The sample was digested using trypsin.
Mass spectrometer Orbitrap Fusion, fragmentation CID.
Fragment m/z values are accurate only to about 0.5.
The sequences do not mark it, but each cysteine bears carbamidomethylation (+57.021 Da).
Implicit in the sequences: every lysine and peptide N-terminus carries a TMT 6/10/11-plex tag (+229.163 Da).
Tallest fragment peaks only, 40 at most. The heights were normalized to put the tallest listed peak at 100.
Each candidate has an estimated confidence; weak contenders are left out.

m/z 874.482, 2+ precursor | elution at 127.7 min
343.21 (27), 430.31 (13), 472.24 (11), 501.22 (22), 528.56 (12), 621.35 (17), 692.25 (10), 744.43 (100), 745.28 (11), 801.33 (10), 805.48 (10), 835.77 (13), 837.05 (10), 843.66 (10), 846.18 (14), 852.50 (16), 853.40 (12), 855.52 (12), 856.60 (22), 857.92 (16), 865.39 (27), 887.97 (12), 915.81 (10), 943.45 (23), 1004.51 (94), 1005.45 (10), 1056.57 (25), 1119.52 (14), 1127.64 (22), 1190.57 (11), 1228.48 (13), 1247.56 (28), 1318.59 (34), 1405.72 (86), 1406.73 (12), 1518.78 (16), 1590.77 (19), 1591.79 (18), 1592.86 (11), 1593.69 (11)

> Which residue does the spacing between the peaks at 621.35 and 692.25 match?
The interval measures 70.90 and matches alanine (A), residue mass 71.04.

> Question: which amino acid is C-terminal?
Arginine [R].

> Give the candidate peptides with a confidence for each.
ISAGADQALATLTMR, probability 0.99

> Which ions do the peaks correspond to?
[(343.21, "b1"), (430.31, "b2"), (501.22, "b3"), (621.35, "y5"), (692.25, "y6"), (744.43, "b6"), (745.28, "b6 isotope"), (805.48, "y7"), (855.52, "b7-NH3"), (865.39, "precursor-H2O++"), (943.45, "b8"), (1004.51, "y9"), (1005.45, "y9 isotope"), (1056.57, "b9"), (1119.52, "y10"), (1127.64, "b10"), (1190.57, "y11"), (1228.48, "b11"), (1247.56, "y12"), (1318.59, "y13"), (1405.72, "y14"), (1406.73, "y14 isotope")]

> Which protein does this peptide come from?
Tensin-2 (TNS2, Q63HR2), residues 251 to 265.

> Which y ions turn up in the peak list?
y5, y6, y7, y9, y10, y11, y12, y13 and y14.

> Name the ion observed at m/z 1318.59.
m/z 1318.59 = y13; the last 13 residues (AGADQALATLTMR), charge 1+.